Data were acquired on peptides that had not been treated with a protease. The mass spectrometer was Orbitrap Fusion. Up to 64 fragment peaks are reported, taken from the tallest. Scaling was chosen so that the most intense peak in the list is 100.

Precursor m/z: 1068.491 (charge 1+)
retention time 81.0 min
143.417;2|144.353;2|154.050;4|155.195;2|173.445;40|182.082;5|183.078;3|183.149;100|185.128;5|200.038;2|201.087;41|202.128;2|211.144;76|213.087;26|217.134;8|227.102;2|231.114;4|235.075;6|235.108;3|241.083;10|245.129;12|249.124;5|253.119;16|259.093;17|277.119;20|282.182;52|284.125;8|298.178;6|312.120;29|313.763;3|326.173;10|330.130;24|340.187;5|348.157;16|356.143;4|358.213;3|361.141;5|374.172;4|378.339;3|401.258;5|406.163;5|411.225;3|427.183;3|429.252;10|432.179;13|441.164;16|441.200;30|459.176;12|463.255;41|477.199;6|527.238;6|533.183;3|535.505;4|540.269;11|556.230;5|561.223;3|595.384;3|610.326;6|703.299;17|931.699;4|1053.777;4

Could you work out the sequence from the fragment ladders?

For the precursor at m/z 1068.491 in charge state 1+, the neutral mass is 1067.484 Da.

We read the y series from the C-terminus, starting from water plus a proton (19.018):
y1 182.082: +163.064 = Y
y2 253.119: +71.037 = A
y4 463.255: +210.136 = a gap that fits L/I + P (order open)
y5 610.326: +147.071 = F
Subtract the last y ion from the whole peptide (MH+): 458.16 = unidentified residues

b series, read from the N-terminus, beginning at a proton (1.007):
b2 259.093: +258.086 = perhaps E + E
b3 330.130: +71.037 = A
b4 459.176: +129.046 = E
b6 703.299: +244.123 = a gap that fits F + P, or L/I + M (order open)
The whole peptide (MH+ - H2O) lies 347.18 above the last b ion, matching unidentified residues

b 703.299 plus y 463.255 differs from the neutral mass plus two protons by 97.06 = P
b 703.299 plus y 253.119 differs from the neutral mass plus two protons by 113.08 = L/I

From these steps alone: [258.086]AEFPLAY. Each L may be isoleucine.

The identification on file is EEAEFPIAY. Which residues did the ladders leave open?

258.086: EE, 258.085 by calculation
The peptide's calculated mass is 1067.481 Da.

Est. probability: 99%
Annotated peaks: 182.082 [y1]; 235.108 [y2-18]; 253.119 [y2]; 259.093 [b2]; 330.130 [b3]; 441.164 [b4-18]; 459.176 [b4]; 463.255 [y4]; 610.326 [y5]; 703.299 [b6]